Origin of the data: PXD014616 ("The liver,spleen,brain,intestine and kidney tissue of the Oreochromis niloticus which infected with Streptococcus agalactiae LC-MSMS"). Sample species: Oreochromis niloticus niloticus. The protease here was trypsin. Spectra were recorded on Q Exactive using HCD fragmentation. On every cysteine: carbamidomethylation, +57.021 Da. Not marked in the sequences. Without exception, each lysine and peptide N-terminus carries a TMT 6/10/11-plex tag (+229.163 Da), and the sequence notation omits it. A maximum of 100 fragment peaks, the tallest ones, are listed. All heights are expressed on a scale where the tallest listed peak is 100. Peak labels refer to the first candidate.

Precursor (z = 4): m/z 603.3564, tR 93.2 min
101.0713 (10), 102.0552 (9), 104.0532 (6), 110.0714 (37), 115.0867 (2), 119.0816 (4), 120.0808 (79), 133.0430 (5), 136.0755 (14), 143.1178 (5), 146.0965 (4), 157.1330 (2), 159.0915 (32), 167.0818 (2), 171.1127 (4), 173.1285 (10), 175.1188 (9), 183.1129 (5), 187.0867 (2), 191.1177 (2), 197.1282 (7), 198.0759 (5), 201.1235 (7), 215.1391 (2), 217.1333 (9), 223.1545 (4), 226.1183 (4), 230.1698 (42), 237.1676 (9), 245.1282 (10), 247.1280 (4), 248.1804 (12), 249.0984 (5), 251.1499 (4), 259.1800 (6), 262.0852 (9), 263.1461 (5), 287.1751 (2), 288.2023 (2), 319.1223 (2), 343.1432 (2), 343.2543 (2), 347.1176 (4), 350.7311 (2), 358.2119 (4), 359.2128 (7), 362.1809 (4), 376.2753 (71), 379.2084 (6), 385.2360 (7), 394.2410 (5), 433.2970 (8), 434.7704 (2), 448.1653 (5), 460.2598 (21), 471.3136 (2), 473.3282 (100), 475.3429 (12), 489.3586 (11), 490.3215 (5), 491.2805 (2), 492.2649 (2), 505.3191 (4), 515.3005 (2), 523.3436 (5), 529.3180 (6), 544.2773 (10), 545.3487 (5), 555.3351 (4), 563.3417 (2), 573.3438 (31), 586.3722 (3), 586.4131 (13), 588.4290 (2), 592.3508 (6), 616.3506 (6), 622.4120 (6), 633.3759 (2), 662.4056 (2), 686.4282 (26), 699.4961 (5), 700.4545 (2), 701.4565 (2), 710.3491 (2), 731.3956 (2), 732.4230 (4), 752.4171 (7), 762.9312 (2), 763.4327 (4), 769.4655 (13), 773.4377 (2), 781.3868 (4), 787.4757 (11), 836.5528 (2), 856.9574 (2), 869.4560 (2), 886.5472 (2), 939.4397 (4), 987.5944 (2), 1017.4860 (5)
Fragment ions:
mz,ion
101.07,imm Q
102.06,imm E
110.07,imm H
133.04,imm C(cam)
159.09,imm W
173.13,internal-TV-CO
183.11,internal-TV-H2O
197.13,internal-TI-H2O
201.12,internal-TV
215.14,internal-TI
223.15,internal-HL-CO
230.17,tag ion
237.17,y2^2
251.15,internal-HL
262.09,internal-TC
319.12,internal-CW-CO
347.12,internal-CW
359.21,b1
376.28,y1
379.21,internal-IQH
448.17,internal-TCW
460.26,b2
473.33,y2
545.35,a3
555.34,b3-H2O
573.34,b3
586.41,y3
686.43,b4
699.50,y4
762.93,y10^2
769.47,b5-H2O
787.48,b5
836.55,y5
886.55,b6
987.59,b7
Candidate peptides:
- ETIITVTCWIQHLIPK (confidence 99%)
PTMs: only the fixed ones | Molecular formula: C106[13C]8H186N24[15N]2O28S | Cleavages seen: 12 of 15 | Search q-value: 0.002 | From protein: Proteasome activator complex subunit 2 (PSME2, I3JHK6) | Location: 122-137 | Residues whose order the peaks leave open: C8-Q11